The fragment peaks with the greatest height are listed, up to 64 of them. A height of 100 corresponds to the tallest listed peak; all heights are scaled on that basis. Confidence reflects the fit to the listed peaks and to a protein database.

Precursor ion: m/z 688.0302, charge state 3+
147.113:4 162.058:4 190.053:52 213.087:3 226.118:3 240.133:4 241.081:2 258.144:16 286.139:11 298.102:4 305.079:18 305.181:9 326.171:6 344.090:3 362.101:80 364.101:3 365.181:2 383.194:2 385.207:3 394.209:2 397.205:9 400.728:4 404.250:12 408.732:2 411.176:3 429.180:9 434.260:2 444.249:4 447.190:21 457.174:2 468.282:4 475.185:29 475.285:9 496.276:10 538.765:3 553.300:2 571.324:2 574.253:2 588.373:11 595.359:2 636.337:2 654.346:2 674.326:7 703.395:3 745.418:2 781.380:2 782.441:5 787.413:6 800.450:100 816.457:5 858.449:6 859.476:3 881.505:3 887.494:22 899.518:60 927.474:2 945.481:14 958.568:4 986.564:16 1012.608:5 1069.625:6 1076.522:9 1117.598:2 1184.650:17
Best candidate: TSSSRLLAAVMSALCHTSVK, 99%
Modified residues: none
Molecular formula: C86H152N26O28S2
Calculated mass: 2061.0711 Da
Precursor mass error: -1.1 ppm
Bond coverage: 12 of 19
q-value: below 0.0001
Protein match: E3 ubiquitin-protein ligase MYCBP2 (Mycbp2, Q7TPH6)
Organism: Mus musculus
Order taken from the database: S2-L7, T17-V19
Assigned peaks:
147.113 4 y1
162.058 4 ?
190.053 52 ?
213.087 3 ?
226.118 3 ?
240.133 4 ?
241.081 2 ?
258.144 16 ?
286.139 11 ?
298.102 4 ?
305.079 18 ?
305.181 9 ?
326.171 6 ?
344.090 3 ?
362.101 80 ?
364.101 3 ?
365.181 2 ?
383.194 2 ?
385.207 3 y7-H2O²⁺
394.209 2 y7²⁺
397.205 9 ?
400.728 4 ?
404.250 12 ?
408.732 2 b8²⁺
411.176 3 ?
429.180 9 ?
434.260 2 y4
444.249 4 b9²⁺
447.190 21 ?
457.174 2 ?
468.282 4 ?
475.185 29 ?
475.285 9 ?
496.276 10 ?
538.765 3 y10²⁺
553.300 2 ?
571.324 2 y5
574.253 2 ?
588.373 11 ?
595.359 2 ?
636.337 2 ?
654.346 2 y19³⁺
674.326 7 y6
703.395 3 ?
745.418 2 b7
781.380 2 ?
782.441 5 ?
787.413 6 y7
800.450 100 ?
816.457 5 b8
858.449 6 y8
859.476 3 ?
881.505 3 ?
887.494 22 b9
899.518 60 ?
927.474 2 y9-H2O
945.481 14 y9
958.568 4 a10
986.564 16 b10
1012.608 5 ?
1069.625 6 ?
1076.522 9 y10
1117.598 2 b11
1184.650 17 ?

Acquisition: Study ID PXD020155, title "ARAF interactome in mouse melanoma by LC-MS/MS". Taxon: Mus musculus. Proteolytic enzyme: trypsin. How were the spectra acquired? On Q Exactive HF-X, using HCD.